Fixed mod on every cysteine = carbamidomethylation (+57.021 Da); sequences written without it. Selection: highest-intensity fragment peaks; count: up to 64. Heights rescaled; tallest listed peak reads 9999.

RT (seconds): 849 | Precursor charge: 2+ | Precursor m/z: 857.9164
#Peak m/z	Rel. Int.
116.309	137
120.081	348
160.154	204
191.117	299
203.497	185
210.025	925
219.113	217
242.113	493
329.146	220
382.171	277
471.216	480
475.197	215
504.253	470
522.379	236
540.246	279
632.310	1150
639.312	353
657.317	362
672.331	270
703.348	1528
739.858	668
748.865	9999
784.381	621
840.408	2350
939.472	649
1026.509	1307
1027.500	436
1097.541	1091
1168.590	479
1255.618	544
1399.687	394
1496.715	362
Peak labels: 504.253 -> y6 | 632.310 -> y8 +GA | 703.348 -> y9 +A | 840.408 -> y10 +H | 939.472 -> y11 +V | 1026.509 -> y12 +S | 1097.541 -> y13 +A | 1168.590 -> y14 +A | 1255.618 -> y15 +S | 1496.715 -> y18 +PGS | 748.865 -> y18^2 | 784.381 -> y19^2 +A | 219.113 -> b2 +FA | 739.858 -> y18-H2O^2 | 191.117 -> a2 | 242.113 -> int(PGS) | 329.146 -> int(PGSS) | 120.081 -> imm F
Peptide matches:
#1 FAPGSSAASVHAGAGGSGAR, 0.99
Modified residues: none | Formula: C71H111N25O25 | Calculated monoisotopic mass: 1713.8183 Da | Bonds covered: 11 of 19 | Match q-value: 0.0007 | Protein: IF rod domain-containing protein (XELAEV_18013609mg, A0A974DQY3) | Location: 28-47 | Organism: Xenopus laevis | Measured neutral mass: 1713.818 Da | Residues whose order the peaks leave open: P3-S5, G13-A14, G15-R20

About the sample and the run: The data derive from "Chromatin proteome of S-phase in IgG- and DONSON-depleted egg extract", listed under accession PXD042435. Material from Xenopus laevis was analysed. Conditions of this sample: material: egg extract replicating chromatin; fraction: band 09. Digestion enzyme: trypsin. The spectra were recorded on Orbitrap Fusion Lumos.